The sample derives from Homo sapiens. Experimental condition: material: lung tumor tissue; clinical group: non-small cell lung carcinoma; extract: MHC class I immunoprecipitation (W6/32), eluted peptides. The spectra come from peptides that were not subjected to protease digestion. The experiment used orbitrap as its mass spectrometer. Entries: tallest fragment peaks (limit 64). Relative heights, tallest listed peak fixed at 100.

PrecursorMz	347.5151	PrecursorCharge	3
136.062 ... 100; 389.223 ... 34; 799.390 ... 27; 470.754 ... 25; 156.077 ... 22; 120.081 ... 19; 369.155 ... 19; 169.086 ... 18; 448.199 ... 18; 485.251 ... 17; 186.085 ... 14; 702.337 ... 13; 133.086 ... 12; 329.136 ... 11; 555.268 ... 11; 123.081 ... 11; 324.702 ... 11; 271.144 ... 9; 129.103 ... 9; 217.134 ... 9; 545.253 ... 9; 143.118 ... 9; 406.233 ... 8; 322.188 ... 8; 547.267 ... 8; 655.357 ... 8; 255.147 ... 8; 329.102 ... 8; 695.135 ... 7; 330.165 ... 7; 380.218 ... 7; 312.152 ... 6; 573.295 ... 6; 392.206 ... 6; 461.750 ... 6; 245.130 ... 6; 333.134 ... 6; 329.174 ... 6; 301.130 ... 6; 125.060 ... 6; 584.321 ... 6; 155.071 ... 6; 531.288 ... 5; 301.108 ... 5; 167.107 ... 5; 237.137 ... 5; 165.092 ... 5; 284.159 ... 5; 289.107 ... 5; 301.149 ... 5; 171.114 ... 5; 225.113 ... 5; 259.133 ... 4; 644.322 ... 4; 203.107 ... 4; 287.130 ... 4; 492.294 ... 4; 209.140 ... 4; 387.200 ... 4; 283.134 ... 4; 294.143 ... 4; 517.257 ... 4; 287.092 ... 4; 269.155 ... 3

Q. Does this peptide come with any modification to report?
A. The answer is no.

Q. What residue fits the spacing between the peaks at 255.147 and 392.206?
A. The gap is 137.059, which matches histidine (H), residue mass 137.059.

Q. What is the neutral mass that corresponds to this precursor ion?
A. 1039.523 Da; that is (m/z − 1.00728) times 3.

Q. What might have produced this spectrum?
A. VAAPFYHVH [very strong]

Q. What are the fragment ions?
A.
120.081,imm(F)
143.118,a2
156.077,y1
171.114,b2
237.137,y2-H2O
255.147,y2
392.206,y3
555.268,y4
702.337,y5
799.390,y6